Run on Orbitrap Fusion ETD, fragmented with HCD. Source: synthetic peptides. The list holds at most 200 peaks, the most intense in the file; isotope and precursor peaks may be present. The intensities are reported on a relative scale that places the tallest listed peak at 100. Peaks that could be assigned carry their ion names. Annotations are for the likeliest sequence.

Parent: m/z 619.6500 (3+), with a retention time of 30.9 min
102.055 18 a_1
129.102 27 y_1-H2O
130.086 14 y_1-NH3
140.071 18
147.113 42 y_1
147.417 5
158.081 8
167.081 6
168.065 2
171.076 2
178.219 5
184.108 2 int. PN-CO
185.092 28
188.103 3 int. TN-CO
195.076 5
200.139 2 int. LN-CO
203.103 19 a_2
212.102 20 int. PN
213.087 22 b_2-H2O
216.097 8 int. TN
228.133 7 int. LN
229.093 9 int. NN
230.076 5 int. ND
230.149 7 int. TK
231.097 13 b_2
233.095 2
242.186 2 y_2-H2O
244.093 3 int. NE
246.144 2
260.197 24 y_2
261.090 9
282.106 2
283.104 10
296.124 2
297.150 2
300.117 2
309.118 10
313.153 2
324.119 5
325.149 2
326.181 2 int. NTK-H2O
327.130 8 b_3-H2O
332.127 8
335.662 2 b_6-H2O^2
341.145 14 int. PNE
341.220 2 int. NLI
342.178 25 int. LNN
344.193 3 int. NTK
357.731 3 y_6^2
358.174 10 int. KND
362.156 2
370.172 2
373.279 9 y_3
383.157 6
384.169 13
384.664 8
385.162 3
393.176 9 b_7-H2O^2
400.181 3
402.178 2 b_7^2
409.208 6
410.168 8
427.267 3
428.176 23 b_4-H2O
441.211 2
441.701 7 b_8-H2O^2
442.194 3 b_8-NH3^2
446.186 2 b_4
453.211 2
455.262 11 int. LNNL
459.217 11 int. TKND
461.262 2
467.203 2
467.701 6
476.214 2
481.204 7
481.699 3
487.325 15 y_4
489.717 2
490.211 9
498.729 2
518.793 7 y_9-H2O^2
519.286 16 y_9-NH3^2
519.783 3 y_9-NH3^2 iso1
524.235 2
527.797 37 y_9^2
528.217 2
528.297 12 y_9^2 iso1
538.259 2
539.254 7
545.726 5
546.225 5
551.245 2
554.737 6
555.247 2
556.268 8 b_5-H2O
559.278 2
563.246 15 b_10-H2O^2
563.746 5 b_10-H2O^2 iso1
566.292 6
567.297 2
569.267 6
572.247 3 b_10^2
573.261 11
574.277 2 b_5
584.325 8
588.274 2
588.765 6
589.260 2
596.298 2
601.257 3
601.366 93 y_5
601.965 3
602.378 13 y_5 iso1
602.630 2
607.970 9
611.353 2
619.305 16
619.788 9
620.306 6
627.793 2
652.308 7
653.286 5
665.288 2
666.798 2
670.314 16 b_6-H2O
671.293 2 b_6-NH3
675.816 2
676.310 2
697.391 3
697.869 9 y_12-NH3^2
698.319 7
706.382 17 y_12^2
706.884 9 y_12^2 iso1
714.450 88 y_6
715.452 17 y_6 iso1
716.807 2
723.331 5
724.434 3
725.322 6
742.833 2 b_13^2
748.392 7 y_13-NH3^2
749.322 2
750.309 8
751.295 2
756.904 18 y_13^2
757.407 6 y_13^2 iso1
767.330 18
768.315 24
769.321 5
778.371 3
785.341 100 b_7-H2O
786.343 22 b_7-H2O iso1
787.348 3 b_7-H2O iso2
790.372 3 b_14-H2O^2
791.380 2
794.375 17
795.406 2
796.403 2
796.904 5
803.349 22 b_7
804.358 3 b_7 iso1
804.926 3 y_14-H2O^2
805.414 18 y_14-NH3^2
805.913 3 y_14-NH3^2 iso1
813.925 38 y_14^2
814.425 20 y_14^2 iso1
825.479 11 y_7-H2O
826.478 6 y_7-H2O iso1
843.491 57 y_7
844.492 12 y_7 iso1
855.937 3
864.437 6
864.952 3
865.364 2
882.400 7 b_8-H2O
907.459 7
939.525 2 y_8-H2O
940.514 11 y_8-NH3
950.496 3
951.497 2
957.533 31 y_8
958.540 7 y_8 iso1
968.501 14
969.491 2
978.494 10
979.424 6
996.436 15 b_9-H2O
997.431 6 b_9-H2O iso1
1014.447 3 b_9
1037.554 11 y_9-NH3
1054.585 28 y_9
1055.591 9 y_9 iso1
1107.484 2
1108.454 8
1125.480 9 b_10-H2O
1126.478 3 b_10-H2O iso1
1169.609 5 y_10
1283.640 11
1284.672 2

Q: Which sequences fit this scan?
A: ETNTKNDPNELNNLIK
Match confidence: 0.99

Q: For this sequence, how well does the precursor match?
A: The m/z calculates to 619.6498, so the error is +0.3 ppm.

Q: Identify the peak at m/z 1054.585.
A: The peak at m/z 1054.585 is y_9: the last 9 residues (PNELNNLIK), charge 1+.

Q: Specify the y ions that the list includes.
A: y1, y2, y3, y4, y5, y6, y7, y8, y9, y10, y12, y13 and y14.